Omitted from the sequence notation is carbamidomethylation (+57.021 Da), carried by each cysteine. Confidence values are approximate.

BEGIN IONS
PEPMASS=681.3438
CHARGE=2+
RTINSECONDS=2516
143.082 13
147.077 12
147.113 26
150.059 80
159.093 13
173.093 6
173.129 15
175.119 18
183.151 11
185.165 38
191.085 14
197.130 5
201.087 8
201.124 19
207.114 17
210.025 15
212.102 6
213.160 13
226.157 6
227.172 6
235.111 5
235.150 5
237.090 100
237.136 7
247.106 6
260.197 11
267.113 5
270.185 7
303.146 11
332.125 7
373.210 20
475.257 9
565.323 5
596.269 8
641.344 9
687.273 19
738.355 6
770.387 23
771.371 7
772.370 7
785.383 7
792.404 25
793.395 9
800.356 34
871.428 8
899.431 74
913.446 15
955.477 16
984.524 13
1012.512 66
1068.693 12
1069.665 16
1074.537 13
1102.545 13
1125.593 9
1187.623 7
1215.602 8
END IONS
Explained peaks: [(150.059, "y(1)+"), (237.090, "y(2)+"), (213.160, "b(2)+"), (270.185, "b(3)+"), (641.344, "b(6)+"), (770.387, "b(7)+"), (899.431, "b(8)+"), (1012.512, "b(9)+"), (1125.593, "b(10)+"), (185.165, "a(2)+"), (871.428, "a(8)+"), (173.129, "int IS-CO"), (201.124, "int IS")]
Matches:
1. VLGFSHEEIISM (confidence 99%)
Formula: C61H96N14O19S | Calculated mass: 1360.6697 Da | Precursor error: +2.5 ppm | Share of listed intensity explained: 48% | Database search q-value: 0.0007 | From protein: Myosin-14 (MYH14, Q7Z406) | Termini: one end was not made by the enzyme | Residues the ladder does not order: V1-L2, F4-H6

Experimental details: The sample was prepared from Homo sapiens. The sample: strain: HEK293T; material: cells; genotype: overexpression of GFP-USF2; treatment: GFP-Trap pull-down (bait GFP-USF2); extract: GFP-Trap eluate. The protease used was trypsin. Instrument = Orbitrap Exploris 240; fragmentation = HCD.